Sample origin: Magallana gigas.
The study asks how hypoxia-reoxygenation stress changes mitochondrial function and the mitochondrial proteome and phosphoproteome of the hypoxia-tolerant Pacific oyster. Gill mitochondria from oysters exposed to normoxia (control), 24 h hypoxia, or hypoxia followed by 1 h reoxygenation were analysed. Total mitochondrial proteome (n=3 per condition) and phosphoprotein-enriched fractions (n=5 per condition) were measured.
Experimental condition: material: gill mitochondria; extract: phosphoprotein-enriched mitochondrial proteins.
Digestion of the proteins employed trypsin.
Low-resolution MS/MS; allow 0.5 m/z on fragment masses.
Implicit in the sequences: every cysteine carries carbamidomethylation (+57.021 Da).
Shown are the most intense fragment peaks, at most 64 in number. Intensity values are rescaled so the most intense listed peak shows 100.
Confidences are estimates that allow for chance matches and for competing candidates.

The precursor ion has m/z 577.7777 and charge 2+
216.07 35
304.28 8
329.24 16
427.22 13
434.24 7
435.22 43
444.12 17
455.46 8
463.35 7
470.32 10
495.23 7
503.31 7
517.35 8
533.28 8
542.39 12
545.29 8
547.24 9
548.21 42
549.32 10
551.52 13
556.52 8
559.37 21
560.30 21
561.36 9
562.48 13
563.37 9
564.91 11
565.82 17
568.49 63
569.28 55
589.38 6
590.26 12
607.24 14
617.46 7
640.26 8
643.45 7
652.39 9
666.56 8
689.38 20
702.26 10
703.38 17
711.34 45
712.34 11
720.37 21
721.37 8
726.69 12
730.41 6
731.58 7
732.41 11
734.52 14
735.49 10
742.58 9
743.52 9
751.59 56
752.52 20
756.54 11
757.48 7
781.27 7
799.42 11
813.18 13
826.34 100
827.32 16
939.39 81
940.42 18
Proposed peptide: TNIDYIMER
Confidence: 0.99
Formula: C49H79N13O17S
Explained intensity: 55%
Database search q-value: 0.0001
Protein match: NADH dehydrogenase [ubiquinone] 1 alpha subcomplex assembly factor 3 (A0A8W8HVX4)
Position in protein: 213-221
Residues the ladder does not order: T1-N2, E8-R9
Marked peaks: {"b2": 216.07, "y2": 304.28, "b3": 329.24, "b4-NH3": 427.22, "y3": 435.22, "b4": 444.12, "y7^2": 470.32, "y4": 548.21, "y4 isotope": 549.32, "p-H2O^2": 568.49, "b5-H2O": 589.38, "b5-NH3": 590.26, "b5": 607.24, "b6-H2O": 702.26, "b6-NH3": 703.38, "y5": 711.34, "y5 isotope": 712.34, "b6": 720.37, "b6 isotope": 721.37, "y6": 826.34, "y6 isotope": 827.32, "y7": 939.39, "y7 isotope": 940.42}